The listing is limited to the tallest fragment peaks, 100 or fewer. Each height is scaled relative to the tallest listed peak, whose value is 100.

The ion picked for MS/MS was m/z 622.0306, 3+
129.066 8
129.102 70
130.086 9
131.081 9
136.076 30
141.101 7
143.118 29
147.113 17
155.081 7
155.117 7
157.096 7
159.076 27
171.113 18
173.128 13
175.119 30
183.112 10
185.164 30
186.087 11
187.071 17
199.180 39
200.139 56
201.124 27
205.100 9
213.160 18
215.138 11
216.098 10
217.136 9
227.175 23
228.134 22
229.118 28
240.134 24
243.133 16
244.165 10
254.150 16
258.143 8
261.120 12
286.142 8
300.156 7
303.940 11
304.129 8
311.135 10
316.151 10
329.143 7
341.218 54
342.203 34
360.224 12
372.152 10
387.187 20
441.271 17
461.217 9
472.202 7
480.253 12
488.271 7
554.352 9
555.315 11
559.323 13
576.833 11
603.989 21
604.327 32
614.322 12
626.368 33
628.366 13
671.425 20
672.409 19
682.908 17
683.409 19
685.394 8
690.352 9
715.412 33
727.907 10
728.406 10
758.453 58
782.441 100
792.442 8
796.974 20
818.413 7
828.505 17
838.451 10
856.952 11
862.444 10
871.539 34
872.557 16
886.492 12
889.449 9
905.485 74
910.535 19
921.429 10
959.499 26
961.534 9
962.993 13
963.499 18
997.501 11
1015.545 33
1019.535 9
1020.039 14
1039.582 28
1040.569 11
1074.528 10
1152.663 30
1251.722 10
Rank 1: ASIDILVIEKPGPPSSIK
Estimated probability: 99%
Modifications: none; Formula: C85H146N20O26; Calculated mass: 1863.0717 Da; Explained intensity: 29%; Backbone bonds with an ion: 12 of 17; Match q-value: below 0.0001; Species: Mus musculus; Neutral mass: 1863.070 Da
Peak annotations:
  129.102 y1-H2O+
  130.086 y1-NH3+
  131.081 a2+
  147.113 y1+
  159.076 b2+
  244.165 a3+
  254.150 b3-H2O+
  316.151 int SID
  342.203 int IDI
  387.187 b4+
  441.271 int DILV
  576.833 y11++
  626.368 y12++
  628.366 y6+
  682.908 y13++
  683.409 y13++ 13C
  685.394 y7+
  782.441 y8+
  796.974 y15++
  910.535 y9+
  1039.582 y10+
  1152.663 y11+
  1251.722 y12+

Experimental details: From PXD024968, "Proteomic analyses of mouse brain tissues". Organism of origin: Mus musculus. Proteins were proteolysed with trypsin. The mass spectrometer used was Q Exactive HF, with HCD as the fragmentation method.